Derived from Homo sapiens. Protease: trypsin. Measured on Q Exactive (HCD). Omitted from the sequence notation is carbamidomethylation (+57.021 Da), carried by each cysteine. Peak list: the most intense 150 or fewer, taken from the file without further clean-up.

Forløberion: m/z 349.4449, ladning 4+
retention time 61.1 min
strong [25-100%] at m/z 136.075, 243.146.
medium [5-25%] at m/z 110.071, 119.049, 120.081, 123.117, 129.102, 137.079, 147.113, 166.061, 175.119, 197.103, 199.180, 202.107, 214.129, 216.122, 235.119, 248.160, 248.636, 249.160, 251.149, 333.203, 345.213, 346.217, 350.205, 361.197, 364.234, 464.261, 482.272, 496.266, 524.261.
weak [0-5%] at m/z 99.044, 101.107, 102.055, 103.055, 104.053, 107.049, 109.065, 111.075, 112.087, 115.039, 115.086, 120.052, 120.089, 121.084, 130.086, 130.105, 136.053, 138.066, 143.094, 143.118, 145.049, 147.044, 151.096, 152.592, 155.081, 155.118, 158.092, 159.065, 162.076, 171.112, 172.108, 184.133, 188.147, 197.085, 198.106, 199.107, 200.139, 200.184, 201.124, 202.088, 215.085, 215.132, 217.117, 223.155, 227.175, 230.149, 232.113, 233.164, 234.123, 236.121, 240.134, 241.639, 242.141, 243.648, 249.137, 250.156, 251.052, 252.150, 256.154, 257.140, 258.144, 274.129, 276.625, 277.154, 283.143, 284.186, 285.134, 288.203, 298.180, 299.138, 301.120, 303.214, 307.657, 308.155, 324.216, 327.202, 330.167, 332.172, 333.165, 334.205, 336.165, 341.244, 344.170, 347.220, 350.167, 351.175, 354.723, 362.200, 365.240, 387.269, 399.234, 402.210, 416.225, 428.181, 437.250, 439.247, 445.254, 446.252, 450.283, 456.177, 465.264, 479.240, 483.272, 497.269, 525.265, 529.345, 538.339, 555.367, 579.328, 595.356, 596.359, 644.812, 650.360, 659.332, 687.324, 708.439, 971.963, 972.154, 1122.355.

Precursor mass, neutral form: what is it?
Computed: 1393.750 Da. Method: (m/z − 1.00728) × 4.

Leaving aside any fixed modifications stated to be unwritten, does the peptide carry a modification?
Nope.

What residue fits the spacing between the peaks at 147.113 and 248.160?
With a residue mass of 101.048, threonine (T) matches the gap of 101.047.

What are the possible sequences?
GRFYYLIHPTK
How sure: 0.99
Could also be: nothing close

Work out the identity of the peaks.
immonium K	101.107
immonium H	110.071
immonium H isotope	111.075
immonium R-NH3	112.087
immonium F	120.081
immonium F isotope	121.084
y1-H2O	129.102
y1-NH3	130.086
y1-H2O isotope	130.105
immonium Y	136.075
immonium Y isotope	137.079
y1	147.113
PT-CO internal	171.112
b2-NH3	197.103
b2-NH3 isotope	198.106
PT internal	199.107
LI-CO internal	199.180
LI-CO internal isotope	200.184
b2	214.129
b2 isotope	215.132
IH-CO internal	223.155
LI internal	227.175
y2-H2O	230.149
HP internal	235.119
HP internal isotope	236.121
y4++	241.639
y4++ isotope	242.141
y2	248.160
YL-CO internal	249.160
IH internal	251.149
IH internal isotope	252.150
YL internal	277.154
y5++	298.180
y3-H2O	327.202
a3	333.203
a3 isotope	334.205
HPT internal	336.165
y3	345.213
y3 isotope	346.217
y3 2nd isotope	347.220
y6++	354.723
b3	361.197
b3 isotope	362.200
LIH internal	364.234
LIH internal isotope	365.240
y4-H2O	464.261
y4-H2O isotope	465.264
y4	482.272
y4 isotope	483.272
a4	496.266
a4 isotope	497.269
b4	524.261
b4 isotope	525.265
y5	595.356
y5 isotope	596.359
a5	659.332
b5	687.324
y6	708.439

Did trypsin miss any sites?
1, on the C-terminal side of R2.

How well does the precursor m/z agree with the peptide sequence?
The expected m/z is 349.4449, making the error -0.1 ppm.

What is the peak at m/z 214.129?
The peak at m/z 214.129 is b2: the first 2 residues (GR), charge 1+.

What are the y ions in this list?
y1, y2, y3, y4, y5 and y6.